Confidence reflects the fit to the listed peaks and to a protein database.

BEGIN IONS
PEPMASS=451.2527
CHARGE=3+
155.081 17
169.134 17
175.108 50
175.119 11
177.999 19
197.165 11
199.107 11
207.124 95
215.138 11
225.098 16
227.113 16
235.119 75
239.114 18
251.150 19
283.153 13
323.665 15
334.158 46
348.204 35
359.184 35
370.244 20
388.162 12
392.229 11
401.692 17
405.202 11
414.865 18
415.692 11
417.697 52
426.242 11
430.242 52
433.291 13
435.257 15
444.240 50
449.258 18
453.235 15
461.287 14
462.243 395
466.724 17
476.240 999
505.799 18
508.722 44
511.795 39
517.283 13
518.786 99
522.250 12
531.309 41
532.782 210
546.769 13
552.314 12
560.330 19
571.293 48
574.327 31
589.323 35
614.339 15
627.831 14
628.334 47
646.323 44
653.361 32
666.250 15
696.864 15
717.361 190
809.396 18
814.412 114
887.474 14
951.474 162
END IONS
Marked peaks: 175.11 [y2 +VG], 370.24 [b3 +KLQ], 517.28 [b4 +M[Oxidation]], 646.32 [b5 +E], 323.67 [b5^2], 717.36 [b6 +A], 359.18 [b6^2], 814.41 [b7 +P], 951.47 [b8 +H], 476.24 [b8^2], 532.78 [b9^2 +I], 589.32 [b10^2 +I], 653.36 [b6-64], 887.47 [b8-64], 207.12 [internal PH-28], 235.12 [internal PH], 251.15 [internal HI], 348.20 [internal PHI], 461.29 [internal PHII]
Candidates:
1) KLQM[Oxidation]EAPHIIVG (near certain, 99%)
Mods: oxidation on M4
Intensity explained: 60%
Bonds covered: 8 of 11
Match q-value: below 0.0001
From protein: Eukaryotic initiation factor 4A-I (Eif4a1, P60843)
Position in protein: 146-157
Protein's organism: Mus musculus
Measured neutral mass: 1350.736 Da
Residues the ladder does not order: K1-Q3, V11-G12

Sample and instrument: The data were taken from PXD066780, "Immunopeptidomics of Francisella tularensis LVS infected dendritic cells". The samples were not digested with a protease. Tandem mass spectra were obtained on Q Exactive.